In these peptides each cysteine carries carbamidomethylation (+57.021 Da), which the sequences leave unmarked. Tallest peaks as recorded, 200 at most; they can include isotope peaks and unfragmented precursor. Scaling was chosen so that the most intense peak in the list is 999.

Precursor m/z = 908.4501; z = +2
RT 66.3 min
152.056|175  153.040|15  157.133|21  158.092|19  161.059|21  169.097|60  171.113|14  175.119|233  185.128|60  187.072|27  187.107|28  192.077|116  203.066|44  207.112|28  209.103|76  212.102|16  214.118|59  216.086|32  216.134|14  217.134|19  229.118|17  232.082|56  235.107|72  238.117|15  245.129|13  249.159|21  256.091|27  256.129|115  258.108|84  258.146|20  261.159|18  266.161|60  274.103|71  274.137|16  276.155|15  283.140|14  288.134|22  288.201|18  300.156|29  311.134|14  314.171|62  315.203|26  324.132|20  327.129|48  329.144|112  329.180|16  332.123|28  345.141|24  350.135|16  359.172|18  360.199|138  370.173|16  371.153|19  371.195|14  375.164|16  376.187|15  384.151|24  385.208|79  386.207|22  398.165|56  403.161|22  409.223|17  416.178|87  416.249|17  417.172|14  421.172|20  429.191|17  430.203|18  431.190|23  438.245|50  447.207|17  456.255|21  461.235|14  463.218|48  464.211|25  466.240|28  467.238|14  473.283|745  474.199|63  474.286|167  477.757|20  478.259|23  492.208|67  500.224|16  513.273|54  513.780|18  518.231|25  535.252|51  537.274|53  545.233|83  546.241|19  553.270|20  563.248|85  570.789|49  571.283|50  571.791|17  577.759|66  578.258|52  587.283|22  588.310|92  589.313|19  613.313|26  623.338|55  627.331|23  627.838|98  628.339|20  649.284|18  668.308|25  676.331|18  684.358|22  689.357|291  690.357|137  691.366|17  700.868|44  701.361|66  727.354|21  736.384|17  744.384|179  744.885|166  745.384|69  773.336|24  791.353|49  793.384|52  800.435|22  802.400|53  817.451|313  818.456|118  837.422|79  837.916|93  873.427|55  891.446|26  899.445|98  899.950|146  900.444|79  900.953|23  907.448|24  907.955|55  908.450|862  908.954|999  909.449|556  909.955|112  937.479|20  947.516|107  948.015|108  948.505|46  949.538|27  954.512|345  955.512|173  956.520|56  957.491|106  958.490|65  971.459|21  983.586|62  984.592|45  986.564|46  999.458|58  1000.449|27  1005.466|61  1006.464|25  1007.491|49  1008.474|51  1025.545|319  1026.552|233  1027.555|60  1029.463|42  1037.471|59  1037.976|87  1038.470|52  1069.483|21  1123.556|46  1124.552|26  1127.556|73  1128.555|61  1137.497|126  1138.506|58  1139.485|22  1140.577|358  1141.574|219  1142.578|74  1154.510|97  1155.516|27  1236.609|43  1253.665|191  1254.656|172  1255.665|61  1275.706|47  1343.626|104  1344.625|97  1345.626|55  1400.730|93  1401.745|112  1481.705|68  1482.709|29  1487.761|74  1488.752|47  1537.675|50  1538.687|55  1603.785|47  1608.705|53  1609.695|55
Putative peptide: AAADSFLDAHKTDLGQR (confidence 0.99)
PTMs: none | Calculated mass: 1814.8911 Da | Precursor mass error: -3.0 ppm | Matched intensity: 70% | Backbone bonds with an ion: 14 of 16 | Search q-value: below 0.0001 | Organism: Ruegeria pomeroyi | Observed mass: 1814.886 Da | Residues whose order the peaks leave open: G15-Q16
Assigned peaks:
ion	m/z
y1-NH3+	158.092
internal-LG	171.113
y1+	175.119
internal-AD	187.072
internal-DS	203.066
internal-SF-CO	207.112
internal-AH	209.103
b3+	214.118
internal-LD	229.118
internal-SF	235.107
internal-ADS-H2O	256.091
internal-AAD	258.108
internal-FL	261.159
internal-HK	266.161
internal-ADS	274.103
internal-LDA	300.156
b4-H2O+	311.134
internal-DAH	324.132
b4+	329.144
internal-DSF-H2O	332.123
internal-AADS	345.141
internal-DSF	350.135
y3+	360.199
internal-FLD	376.187
b5-H2O+	398.165
b5+	416.178
internal-ADSF	421.172
internal-AHKT	438.245
y4-NH3+	456.255
internal-DSFL	463.218
y4+	473.283
y4+ iso1	474.286
y8++	477.757
y8++ iso1	478.259
b10++	500.224
y9++	513.273
y9++ iso1	513.780
a6+	535.252
b6-H2O+	545.233
b6-H2O+ iso1	546.241
b6+	563.248
y10++	570.789
y5-NH3+	571.283
y5+	588.310
y5+ iso1	589.313
y11++	627.331
b7+	676.331
y6+	689.357
y6+ iso1	690.357
y6+ iso2	691.366
y12++	700.868
y13++	744.384
y13++ iso1	744.885
y13++ iso2	745.384
b8-H2O+	773.336
b8+	791.353
y14-NH3++	793.384
y7-NH3+	800.435
y7+	817.451
y7+ iso1	818.456
y15++	837.422
y15++ iso1	837.916
p-H2O++	899.445
p-NH3++	899.950
p-NH3++ iso1	900.444
p-NH3++ iso2	900.953
p++	908.450
p++ iso1	908.954
p++ iso2	909.449
p++ iso3	909.955
y8-NH3+	937.479
y8+	954.512
y8+ iso1	955.512
y8+ iso2	956.520
a10+	971.459
b10+	999.458
y9+	1025.545
y9+ iso1	1026.552
y9+ iso2	1027.555
y10-NH3+	1123.556
y10-NH3+ iso1	1124.552
b11+	1127.556
b11+ iso1	1128.555
y10+	1140.577
y10+ iso1	1141.574
y10+ iso2	1142.578
y11+	1253.665
b13+	1343.626
b13+ iso1	1344.625
b13+ iso2	1345.626
y12+	1400.730
y12+ iso1	1401.745
y13+	1487.761
y13+ iso1	1488.752

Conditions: Species in the dataset: Alteromonas macleodii and Ruegeria pomeroyi DSS-3. Recorded for this sample: strain: DSS-3; material: cells; medium: glucose + acetate. For digestion, trypsin was used. Mass spectrometer: Orbitrap Fusion.